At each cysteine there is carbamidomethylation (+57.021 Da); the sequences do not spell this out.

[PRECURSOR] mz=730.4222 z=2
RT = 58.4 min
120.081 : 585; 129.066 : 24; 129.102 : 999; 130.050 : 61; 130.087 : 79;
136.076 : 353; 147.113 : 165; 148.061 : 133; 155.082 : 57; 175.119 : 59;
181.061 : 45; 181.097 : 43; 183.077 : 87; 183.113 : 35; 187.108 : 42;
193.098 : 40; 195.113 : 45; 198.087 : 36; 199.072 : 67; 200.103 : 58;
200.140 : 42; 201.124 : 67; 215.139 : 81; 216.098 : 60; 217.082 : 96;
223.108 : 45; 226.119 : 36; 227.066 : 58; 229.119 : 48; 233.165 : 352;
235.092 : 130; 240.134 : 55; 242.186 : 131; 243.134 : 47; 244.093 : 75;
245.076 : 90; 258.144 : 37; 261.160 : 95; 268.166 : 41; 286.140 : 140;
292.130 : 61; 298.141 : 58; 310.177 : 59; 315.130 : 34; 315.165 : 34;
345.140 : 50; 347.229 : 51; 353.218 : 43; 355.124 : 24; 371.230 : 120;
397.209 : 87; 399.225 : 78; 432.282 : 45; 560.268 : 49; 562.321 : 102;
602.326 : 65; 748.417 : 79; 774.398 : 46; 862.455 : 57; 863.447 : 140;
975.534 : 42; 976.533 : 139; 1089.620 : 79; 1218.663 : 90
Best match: IKEIIDSVSQSLK (99%)
Mods: none | Theoretical neutral mass: 1458.8294 Da | Precursor mass error: +0.3 ppm | Bonds covered: 8 of 12 | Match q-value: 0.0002 | Protein: Immunity protein 53 (TDE_0561, Q73Q82) | Protein's organism: Treponema denticola
Matched peaks:
129.102 y1-H2O
130.087 y1-NH3
147.113 y1
242.186 b2
347.229 y3
353.218 b3-H2O
371.230 b3
562.321 y5
748.417 y7
863.447 y8
976.533 y9
1089.620 y10
1218.663 y11

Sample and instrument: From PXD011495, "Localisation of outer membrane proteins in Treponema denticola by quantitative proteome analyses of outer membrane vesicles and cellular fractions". Derived from Treponema denticola ATCC 35405. Sample details: strain: ATCC 35405. Peptides were produced with trypsin as the protease. Instrument = Q Exactive.